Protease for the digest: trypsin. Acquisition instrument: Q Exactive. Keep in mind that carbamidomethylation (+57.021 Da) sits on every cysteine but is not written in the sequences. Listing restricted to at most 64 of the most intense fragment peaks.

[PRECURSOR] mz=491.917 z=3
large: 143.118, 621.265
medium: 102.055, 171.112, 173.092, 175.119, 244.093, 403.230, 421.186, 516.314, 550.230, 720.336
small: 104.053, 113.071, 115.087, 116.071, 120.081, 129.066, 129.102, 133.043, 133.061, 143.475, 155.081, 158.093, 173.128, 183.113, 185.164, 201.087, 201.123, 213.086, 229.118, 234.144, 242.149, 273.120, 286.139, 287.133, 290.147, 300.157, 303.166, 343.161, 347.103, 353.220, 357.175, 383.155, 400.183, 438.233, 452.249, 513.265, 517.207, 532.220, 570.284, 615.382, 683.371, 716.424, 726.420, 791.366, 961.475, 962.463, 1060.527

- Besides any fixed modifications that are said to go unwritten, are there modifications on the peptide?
  Nope.

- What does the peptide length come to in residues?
  14 residues.

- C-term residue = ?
  R (arginine).

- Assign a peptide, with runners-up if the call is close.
  GIDQVGLAVAEMDR - confident, 99%

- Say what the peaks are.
  175.119 (y1) | 290.147 (y2) | 421.186 (y3) | 550.230 (y4) | 621.265 (y5) | 720.336 (y6) | 791.366 (y7) | 961.475 (y9) | 171.112 (b2) | 286.139 (b3) | 513.265 (b5) | 570.284 (b6) | 683.371 (b7) | 158.093 (y1-NH3) | 273.120 (y2-NH3) | 532.220 (y4-H2O) | 143.118 (a2) | 173.092 (int. AE-CO) | 201.087 (int. AE) | 201.123 (int. ID-CO) | 229.118 (int. ID) | 242.149 (int. GLA) | 244.093 (int. DQ) | 300.157 (int. VAE) | 343.161 (int. DQV) | 357.175 (int. IDQ) | 400.183 (int. DQVG) | 102.055 (E immonium) | 104.053 (M immonium)
Probable second peptide in the scan: CADLGLETVIVER, 3+, precursor 492.26. Ions: 347.103 (b3) | 403.230 (y3) | 516.314 (y4) | 517.207 (b5) | 615.382 (y5) | 716.424 (y6)